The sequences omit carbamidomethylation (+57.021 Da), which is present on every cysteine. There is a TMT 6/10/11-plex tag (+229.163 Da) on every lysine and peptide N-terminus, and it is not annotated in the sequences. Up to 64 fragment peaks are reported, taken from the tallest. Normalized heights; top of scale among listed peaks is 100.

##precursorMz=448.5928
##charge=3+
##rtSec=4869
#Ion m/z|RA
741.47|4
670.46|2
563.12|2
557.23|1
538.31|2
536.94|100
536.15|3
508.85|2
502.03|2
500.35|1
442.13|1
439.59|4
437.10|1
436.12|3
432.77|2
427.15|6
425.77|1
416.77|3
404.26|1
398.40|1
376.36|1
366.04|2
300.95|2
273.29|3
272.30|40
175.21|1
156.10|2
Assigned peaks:
- 272.30: y2 +PR
- 536.94: b7++
Peptide call: RVDFPIDPR (70%)
Observed mass: 1342.757 Da

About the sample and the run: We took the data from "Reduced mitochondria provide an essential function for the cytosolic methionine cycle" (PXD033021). The sample comes from Paratrimastix pyriformis. The sample: material: cells; tmt channels: differential centrifugation subcellular fractions (LOPIT). Cleavage enzyme: trypsin. Instrument: Orbitrap Fusion (fragmentation by CID). Expect fragment mass errors of up to 0.5 m/z.